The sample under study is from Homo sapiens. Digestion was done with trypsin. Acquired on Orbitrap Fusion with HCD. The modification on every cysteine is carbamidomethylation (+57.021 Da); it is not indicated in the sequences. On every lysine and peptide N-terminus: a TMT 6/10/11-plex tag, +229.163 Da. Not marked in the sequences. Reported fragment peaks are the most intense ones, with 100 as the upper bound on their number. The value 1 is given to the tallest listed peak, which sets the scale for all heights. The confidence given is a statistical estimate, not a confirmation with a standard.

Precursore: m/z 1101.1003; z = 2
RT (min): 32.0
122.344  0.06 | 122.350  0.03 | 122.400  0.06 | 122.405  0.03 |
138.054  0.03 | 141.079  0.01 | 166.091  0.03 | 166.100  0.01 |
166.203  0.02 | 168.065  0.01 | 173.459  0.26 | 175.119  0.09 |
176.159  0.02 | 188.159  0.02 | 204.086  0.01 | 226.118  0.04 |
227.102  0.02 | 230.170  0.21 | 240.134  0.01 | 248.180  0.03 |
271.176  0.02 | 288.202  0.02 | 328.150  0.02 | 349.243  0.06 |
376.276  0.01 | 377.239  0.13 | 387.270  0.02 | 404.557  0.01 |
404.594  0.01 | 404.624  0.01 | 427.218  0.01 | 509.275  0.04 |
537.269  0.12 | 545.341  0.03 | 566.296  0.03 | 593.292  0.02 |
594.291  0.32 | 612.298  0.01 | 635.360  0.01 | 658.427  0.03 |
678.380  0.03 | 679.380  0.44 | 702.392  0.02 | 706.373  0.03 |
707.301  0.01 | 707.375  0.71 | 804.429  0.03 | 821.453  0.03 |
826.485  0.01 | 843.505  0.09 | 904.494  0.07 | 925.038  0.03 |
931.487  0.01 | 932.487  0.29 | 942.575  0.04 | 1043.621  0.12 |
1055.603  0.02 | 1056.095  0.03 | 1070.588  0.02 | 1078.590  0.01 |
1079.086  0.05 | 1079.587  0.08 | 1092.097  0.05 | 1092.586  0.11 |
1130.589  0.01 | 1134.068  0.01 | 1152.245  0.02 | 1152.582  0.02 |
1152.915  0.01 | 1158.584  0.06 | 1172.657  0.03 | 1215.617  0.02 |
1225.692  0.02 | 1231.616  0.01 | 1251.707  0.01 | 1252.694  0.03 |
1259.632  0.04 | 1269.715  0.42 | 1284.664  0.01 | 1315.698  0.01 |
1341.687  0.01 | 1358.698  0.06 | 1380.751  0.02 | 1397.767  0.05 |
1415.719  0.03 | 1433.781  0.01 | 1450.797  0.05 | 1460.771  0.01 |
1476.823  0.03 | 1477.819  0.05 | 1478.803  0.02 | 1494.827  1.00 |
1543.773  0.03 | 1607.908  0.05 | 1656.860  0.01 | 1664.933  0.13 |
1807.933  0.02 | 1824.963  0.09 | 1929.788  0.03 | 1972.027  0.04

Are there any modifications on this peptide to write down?
Modifications to report: none.

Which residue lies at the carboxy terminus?
Arginine, i.e. R.

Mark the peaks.
mz,ion
175.12,y1 +R
288.20,y2 +L
387.27,y3 +V
545.34,y5 +GT
658.43,y6 +L
843.51,y8 +GQ
942.58,y9 +V
1043.62,y10 +T
1172.66,y11 +E
1269.72,y12 +P
635.36,y12++
1397.77,y13 +Q
1494.83,y14 +P
1607.91,y15 +L
1664.93,y16 +G
1824.96,y17 +C
377.24,b1 +F
537.27,b2 +C
594.29,b3 +G
707.38,b4 +L
804.43,b5 +P
932.49,b6 +Q
1158.58,b8 +PE
1259.63,b9 +T
1358.70,b10 +V
1415.72,b11 +G
1543.77,b12 +Q
1656.86,b13 +L
271.18,y2-NH3
826.49,y8-NH3
1251.71,y12-H2O
1252.69,y12-NH3
1380.75,y13-NH3
1476.82,y14-H2O
1807.93,y17-NH3
349.24,a1
509.28,a2
566.30,a3
679.38,a4
904.49,a6
1130.59,a8
1092.10,precursor-H2O++
1092.59,precursor-NH3++
226.12,int(PQ)
227.10,int(PE)
328.15,int(PET)
427.22,int(PETV)
612.30,int(PETVGQ)
230.17,intact tag

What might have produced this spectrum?
FCGLPQPETVGQLGTVLR (firm, 99%)